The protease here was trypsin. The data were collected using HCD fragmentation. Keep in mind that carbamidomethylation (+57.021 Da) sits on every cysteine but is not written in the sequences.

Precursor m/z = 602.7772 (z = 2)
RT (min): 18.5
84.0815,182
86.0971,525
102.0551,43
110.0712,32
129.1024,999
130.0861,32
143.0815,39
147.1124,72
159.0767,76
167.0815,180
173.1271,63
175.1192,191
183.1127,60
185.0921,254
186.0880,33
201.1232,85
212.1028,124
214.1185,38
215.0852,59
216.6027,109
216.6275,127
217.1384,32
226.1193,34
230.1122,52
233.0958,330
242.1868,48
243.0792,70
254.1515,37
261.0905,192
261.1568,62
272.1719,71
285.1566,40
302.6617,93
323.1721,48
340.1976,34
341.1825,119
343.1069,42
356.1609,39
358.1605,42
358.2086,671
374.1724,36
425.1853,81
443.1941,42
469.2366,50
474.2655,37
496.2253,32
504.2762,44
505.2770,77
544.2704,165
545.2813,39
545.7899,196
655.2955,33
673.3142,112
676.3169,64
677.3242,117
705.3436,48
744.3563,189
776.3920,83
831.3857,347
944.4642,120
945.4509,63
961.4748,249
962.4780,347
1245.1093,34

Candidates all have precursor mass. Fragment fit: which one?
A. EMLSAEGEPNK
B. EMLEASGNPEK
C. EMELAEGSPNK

Option A. Matches among the b and y ions: 10 for A, 6 for B and 5 for C.

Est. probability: 99%
Peak labels:
- y1, 147.1124
- y2, 261.1568
- y3, 358.2086
- y5, 544.2704
- y6, 673.3142
- y7, 744.3563
- y8, 831.3857
- y9, 944.4642
- b2, 261.0905
- b3, 374.1724
- y1-H2O, 129.1024
- y1-NH3, 130.0861
- y3-H2O, 340.1976
- y3-NH3, 341.1825
- y4-H2O, 469.2366
- y6-H2O, 655.2955
- b2-H2O, 243.0792
- b3-H2O, 356.1609
- b4-H2O, 443.1941
- a1, 102.0551
- a2, 233.0958
- int. SA, 159.0767
- int. LS-CO, 173.1271
- int. LS-H2O, 183.1127
- int. LS, 201.1232
- int. PN, 212.1028
- imm(K-NH3), 84.0815
- imm(L/I), 86.0971